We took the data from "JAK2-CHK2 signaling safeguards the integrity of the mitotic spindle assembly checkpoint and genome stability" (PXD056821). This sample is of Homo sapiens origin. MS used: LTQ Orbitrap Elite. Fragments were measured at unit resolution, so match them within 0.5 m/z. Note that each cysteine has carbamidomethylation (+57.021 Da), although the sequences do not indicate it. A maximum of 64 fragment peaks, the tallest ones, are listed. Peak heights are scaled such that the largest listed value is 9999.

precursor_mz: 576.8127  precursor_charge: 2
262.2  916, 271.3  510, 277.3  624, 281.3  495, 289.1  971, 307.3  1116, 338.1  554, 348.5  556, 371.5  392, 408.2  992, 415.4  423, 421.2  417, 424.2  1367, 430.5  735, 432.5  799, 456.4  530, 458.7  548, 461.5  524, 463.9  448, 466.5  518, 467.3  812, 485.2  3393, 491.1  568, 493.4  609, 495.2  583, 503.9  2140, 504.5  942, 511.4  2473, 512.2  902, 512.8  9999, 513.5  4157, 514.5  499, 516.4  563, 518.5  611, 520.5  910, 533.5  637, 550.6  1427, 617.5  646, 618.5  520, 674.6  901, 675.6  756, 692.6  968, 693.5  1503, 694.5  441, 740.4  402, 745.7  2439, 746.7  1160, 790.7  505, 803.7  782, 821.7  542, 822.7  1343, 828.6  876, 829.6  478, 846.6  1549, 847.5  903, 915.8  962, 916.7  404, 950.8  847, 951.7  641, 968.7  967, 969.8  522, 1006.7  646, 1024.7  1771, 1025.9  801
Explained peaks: 307.3 -> y2 | 408.2 -> y3 | 461.5 -> b4 | 485.2 -> y7(2+) | 503.9 -> b8(2+) | 518.5 -> y4-H2O | 520.5 -> y8(2+) | 617.5 -> b5 | 674.6 -> y5-H2O | 692.6 -> y5 | 745.7 -> b6 | 746.7 -> b6+i | 803.7 -> y6-H2O | 828.6 -> b7-H2O | 846.6 -> b7 | 847.5 -> b7+i | 968.7 -> y7 | 969.8 -> y7+i | 1006.7 -> b8
Ranked matches:
1. LAFERKTCK (near certain)
Elemental formula: C50H85N15O14S
Calculated mass: 1151.6121 Da
Error: -1.1 ppm
Bond coverage: 7 of 8
Protein match: Serine/threonine-protein kinase Chk2 (CHEK2, O96017)
Taxon: Homo sapiens
Precursor neutral mass: 1151.611 Da
Order not shown by the fragments: F3-E4